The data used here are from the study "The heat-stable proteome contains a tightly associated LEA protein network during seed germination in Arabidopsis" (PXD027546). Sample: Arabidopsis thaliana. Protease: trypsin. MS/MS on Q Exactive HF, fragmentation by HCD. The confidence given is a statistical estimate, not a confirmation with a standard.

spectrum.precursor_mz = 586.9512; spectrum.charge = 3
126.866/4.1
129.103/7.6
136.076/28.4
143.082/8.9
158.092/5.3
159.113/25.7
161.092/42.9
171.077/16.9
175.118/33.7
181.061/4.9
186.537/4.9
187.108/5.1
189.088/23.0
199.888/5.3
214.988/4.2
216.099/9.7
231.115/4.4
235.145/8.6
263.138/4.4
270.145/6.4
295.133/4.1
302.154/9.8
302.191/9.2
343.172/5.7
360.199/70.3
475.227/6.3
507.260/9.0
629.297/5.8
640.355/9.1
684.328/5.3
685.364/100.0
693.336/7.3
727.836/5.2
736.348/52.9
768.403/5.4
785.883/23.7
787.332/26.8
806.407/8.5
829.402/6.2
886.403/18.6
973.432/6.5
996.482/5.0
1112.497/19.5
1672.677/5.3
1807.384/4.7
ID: TSVSQNEGRDPLDNAR
Est. probability: 99%
Could also be: none found
Modifications: none | Calculated mass: 1757.8293 Da | Matched intensity: 66% | Measured neutral mass: 1757.832 Da | Order taken from the database: S4-E7, G8-D10, P11-L12, N14-A15
Fragment annotation: 685.36 y6, 360.20 y3, 736.35 y13²⁺, 161.09 a2, 175.12 y1, 159.11 SV-CO internal, 785.88 y14²⁺, 189.09 b2, 171.08 b2-H2O, 216.10 SQ internal, 507.26 y9²⁺, 270.15 b3-H2O, 475.23 y4, 829.40 y15²⁺, 343.17 y3-NH3, 158.09 y1-NH3, 727.84 y13-NH3²⁺, 187.11 SV internal, 996.48 y9-NH3